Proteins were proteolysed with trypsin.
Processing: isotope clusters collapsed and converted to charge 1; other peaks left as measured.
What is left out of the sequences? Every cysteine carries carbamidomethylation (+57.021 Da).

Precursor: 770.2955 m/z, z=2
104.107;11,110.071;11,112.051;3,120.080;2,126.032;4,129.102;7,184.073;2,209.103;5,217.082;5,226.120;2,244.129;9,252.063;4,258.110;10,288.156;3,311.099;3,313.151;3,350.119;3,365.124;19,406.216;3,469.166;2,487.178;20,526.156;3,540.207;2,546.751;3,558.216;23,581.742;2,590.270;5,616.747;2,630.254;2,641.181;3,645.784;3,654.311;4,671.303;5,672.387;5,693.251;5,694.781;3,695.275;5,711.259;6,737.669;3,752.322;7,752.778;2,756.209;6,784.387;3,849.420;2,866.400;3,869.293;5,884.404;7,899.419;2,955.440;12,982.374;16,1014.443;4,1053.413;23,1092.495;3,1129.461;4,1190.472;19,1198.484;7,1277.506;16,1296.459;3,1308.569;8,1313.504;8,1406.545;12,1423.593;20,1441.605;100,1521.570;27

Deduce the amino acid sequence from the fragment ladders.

Since the precursor at m/z 770.2955 has charge 2+, its neutral mass is 1538.576 Da.

The y series goes from the C-terminus, and its starting value is water plus a proton (19.018):
y? 350.119: +331.101 = residues left unassigned
y? 487.178: +137.059 = H
y? 558.216: +71.038 = A
y? 671.303: +113.087 = L/I
y? 784.387: +113.084 = L/I
y? 899.419: +115.032 = D
y? 1014.443: +115.024 = D
y? 1129.461: +115.018 = D
y? 1296.459: +166.998 = S(+79.97)
MH+ minus the last y ion: 243.12 = a gap that could be D + K, or R + S

The b series goes from the N-terminus, and its starting value is a proton (1.007):
b2 244.129: +243.122 = a gap that could be D + K, or R + S
b? 526.156: +282.027 = residues left unassigned
b? 641.181: +115.025 = D
b? 756.209: +115.028 = D
b? 869.293: +113.084 = L/I
b? 982.374: +113.081 = L/I
b? 1053.413: +71.039 = A
b? 1190.472: +137.059 = H
b? 1277.506: +87.034 = S
b? 1406.545: +129.039 = E
Gap between the last b ion and the whole peptide (MH+, less water): 115.03 = D

Sequence with mass gaps: (243.122 Da)S(ph)DDDLLAHSED. Mass does not tell L from I, so L stands for either.

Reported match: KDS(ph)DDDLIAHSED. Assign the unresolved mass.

243.122 = KD (calculated 243.122)
Its calculated mass is 1538.577 Da, and the precursor gives 1538.576.

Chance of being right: 99%
Identified fragments: 350.12 -> y3, 487.18 -> y4, 558.22 -> y5, 671.30 -> y6, 784.39 -> y7, 899.42 -> y8, 1014.44 -> y9, 1129.46 -> y10, 1296.46 -> y11, 244.13 -> b2, 526.16 -> b4, 641.18 -> b5, 756.21 -> b6, 869.29 -> b7, 982.37 -> b8, 1053.41 -> b9, 1190.47 -> b10, 1277.51 -> b11, 1406.55 -> b12, 469.17 -> y4-H2O, 540.21 -> y5-H2O, 1198.48 -> y11-H3PO4, 1313.50 -> y12-H3PO4, 226.12 -> b2-H2O, 313.15 -> b3-H3PO4, 884.40 -> b8-H3PO4, 955.44 -> b9-H3PO4, 1092.50 -> b10-H3PO4, 546.75 -> b10-H3PO4++, 590.27 -> b11-H3PO4++, 630.25 -> b11-H2O++, 1308.57 -> b12-H3PO4, 209.10 -> internal-AH, 217.08 -> internal-SE, 110.07 -> Imm-H